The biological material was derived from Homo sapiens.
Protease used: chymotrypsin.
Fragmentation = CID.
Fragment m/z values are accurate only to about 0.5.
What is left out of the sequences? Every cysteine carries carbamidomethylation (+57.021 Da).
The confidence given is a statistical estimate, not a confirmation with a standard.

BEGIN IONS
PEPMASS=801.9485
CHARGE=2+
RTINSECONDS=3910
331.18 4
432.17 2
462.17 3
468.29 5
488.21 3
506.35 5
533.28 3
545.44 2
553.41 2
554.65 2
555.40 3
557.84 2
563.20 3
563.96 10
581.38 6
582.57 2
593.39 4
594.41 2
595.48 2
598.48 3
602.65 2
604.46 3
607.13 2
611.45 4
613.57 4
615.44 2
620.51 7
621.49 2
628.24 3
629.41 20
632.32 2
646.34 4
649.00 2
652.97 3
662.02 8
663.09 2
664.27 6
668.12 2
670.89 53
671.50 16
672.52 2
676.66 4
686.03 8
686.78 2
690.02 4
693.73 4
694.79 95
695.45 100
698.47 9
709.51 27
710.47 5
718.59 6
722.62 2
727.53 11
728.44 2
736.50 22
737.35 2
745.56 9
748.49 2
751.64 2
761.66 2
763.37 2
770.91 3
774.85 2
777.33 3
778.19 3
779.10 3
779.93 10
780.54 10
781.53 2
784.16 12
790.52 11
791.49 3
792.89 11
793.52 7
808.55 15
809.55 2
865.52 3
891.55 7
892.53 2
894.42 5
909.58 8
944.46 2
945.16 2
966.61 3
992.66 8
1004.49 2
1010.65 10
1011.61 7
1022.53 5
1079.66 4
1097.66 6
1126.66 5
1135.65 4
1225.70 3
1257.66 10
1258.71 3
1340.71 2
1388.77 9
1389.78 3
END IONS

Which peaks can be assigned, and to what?
468.29: b(4) | 488.21: y(4)-H2O | 553.41: a(5) | 581.38: b(5) | 582.57: b(5) M+1 | 593.39: y(5) | 594.41: y(5) M+1 | 646.34: y(11) 2+ | 670.89: b(12) 2+ | 686.03: y(12)-H2O 2+ | 694.79: y(12) 2+ | 709.51: b(6) | 710.47: b(6) M+1 | 727.53: b(13)-H2O 2+ | 736.50: b(13) 2+ | 777.33: y(7)-H2O | 780.54: a(7) | 790.52: b(7)-H2O | 792.89: p-H2O 2+ | 808.55: b(7) | 809.55: b(7) M+1 | 891.55: b(8)-H2O | 894.42: y(8) | 909.58: b(8) | 992.66: b(9)-H2O | 1004.49: y(9)-H2O | 1010.65: b(9) | 1011.61: b(9) M+1 | 1022.53: y(9) | 1079.66: b(10)-H2O | 1097.66: b(10) | 1135.65: y(10) | 1225.70: b(11) | 1388.77: y(12) | 1389.78: y(12) M+1

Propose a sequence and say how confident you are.
#1 TLPRIKVTTSQDML (0.99)

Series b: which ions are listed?
b4, b5, b6, b7, b8, b9, b10, b11, b12 and b13.